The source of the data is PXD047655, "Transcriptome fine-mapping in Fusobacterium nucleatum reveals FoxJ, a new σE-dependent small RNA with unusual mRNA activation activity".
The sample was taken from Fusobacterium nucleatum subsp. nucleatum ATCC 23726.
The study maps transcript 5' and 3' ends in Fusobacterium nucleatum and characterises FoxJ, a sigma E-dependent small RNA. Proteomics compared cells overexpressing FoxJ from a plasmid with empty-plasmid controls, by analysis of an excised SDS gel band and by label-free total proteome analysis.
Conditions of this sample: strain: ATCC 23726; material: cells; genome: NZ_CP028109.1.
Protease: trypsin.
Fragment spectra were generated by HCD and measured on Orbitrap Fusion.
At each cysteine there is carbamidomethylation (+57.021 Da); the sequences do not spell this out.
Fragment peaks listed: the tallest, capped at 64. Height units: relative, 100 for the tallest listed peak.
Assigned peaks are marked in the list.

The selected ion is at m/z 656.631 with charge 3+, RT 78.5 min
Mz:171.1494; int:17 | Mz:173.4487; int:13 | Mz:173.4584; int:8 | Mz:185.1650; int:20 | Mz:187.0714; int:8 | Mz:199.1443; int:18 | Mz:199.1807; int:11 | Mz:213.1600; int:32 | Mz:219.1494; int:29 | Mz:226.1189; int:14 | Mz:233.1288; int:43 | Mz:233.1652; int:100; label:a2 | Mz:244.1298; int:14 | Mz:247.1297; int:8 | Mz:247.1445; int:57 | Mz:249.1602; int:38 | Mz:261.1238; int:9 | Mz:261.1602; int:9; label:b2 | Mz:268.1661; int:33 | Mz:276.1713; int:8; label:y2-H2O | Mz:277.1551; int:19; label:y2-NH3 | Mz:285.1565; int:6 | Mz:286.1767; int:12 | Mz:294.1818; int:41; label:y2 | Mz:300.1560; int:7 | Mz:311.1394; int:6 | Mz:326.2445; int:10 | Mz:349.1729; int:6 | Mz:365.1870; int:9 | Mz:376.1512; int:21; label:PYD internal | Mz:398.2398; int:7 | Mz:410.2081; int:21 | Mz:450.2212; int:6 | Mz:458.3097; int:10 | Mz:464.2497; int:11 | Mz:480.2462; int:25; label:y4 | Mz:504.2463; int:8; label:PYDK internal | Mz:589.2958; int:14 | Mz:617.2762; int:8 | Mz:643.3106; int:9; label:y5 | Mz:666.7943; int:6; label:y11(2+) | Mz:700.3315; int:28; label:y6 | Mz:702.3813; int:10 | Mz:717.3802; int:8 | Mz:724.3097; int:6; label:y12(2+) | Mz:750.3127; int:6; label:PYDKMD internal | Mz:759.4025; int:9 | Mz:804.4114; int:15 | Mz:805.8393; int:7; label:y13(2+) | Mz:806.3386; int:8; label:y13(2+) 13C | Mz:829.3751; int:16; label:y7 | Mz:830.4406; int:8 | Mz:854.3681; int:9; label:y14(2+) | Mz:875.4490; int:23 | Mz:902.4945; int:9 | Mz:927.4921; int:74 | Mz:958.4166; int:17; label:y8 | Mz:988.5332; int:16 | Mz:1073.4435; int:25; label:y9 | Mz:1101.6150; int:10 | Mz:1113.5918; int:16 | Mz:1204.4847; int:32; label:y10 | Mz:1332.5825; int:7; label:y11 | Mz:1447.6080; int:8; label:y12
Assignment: FIPYDKMDEEGYGEFK (confidence 0.99)
Mods: none
Chemical formula: C91H126N18O29S
Matched intensity: 37%
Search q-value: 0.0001
From protein: Multifunctional fusion protein (msrB, D5RDT2)
Position in protein: 475-490
Taxon: Fusobacterium nucleatum
Looks chimeric with: IVIIASGPLTSDK (2+, m/z 657.39): 213.1600 -> b2 | 326.2445 -> b3 | 349.1729 -> y3 | 450.2212 -> y4 | 717.3802 -> y7 | 804.4114 -> y8 | 875.4490 -> y9 | 988.5332 -> y10 | 1101.6150 -> y11